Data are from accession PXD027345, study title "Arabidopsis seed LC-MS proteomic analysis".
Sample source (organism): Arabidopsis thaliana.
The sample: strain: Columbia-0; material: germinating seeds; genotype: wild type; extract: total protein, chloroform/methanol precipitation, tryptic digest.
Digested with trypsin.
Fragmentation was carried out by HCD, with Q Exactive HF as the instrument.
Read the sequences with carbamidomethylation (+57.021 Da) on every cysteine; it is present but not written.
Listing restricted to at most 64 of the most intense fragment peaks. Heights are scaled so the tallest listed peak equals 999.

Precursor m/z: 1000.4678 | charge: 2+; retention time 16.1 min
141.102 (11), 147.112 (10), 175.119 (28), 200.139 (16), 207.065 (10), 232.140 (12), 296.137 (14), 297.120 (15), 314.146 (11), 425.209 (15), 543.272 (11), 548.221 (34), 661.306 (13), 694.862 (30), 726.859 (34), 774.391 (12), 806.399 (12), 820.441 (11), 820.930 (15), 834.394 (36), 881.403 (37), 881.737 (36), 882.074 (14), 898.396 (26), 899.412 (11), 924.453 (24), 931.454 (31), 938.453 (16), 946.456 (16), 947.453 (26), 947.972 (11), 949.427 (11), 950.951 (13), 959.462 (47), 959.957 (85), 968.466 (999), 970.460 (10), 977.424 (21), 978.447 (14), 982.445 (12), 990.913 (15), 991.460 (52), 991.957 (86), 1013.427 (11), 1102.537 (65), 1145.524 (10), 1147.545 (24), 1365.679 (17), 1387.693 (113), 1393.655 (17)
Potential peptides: {"GTHHDIIGRDQYPM[+15.9949]MGR": "55%", "GTHHDIIGRDQYPMM[+15.9949]GR": "45%"}
Localization is not certain.
Neutral mass: 1998.921 Da
Peak labels (top candidate): {"y1": 175.119, "y2": 232.140, "b3": 296.137, "y5-CH4SO": 543.272, "b5": 548.221, "b6": 661.306, "y12-CH4SO++": 694.862, "y12++": 726.859, "b7": 774.391, "y7-CH4SO": 834.394, "y7": 898.396, "precursor-CH4SO++": 968.466, "precursor-H2O++": 991.460, "precursor-NH3++": 991.957, "y8": 1013.427, "b10": 1102.537, "b12": 1393.655}